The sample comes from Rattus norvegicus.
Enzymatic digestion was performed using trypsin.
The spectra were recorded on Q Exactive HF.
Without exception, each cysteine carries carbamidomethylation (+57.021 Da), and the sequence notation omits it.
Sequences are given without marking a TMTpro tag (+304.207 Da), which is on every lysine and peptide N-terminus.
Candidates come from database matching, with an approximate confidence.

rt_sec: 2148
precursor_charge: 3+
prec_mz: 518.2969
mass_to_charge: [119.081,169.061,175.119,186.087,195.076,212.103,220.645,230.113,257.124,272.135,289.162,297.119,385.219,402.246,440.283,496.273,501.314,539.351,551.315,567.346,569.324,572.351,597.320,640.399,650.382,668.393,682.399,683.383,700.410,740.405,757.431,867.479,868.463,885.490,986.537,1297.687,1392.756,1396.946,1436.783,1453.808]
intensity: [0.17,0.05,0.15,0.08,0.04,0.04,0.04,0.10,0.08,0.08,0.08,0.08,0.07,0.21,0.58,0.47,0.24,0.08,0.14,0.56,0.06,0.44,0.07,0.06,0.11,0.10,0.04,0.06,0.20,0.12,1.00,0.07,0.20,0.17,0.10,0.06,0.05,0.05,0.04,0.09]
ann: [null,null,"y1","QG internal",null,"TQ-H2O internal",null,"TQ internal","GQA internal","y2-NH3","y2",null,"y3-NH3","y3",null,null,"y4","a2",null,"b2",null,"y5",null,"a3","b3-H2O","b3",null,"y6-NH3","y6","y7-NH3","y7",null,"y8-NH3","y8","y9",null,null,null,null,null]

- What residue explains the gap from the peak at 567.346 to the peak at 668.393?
  Measured gap 101.047 versus residue mass 101.048: a match to threonine (T).

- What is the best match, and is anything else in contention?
  VYTQGQAVLNR
How sure: 99%

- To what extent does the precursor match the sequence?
  The calculated m/z is 518.2971, so the error is -0.3 ppm.

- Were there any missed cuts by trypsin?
  It has none.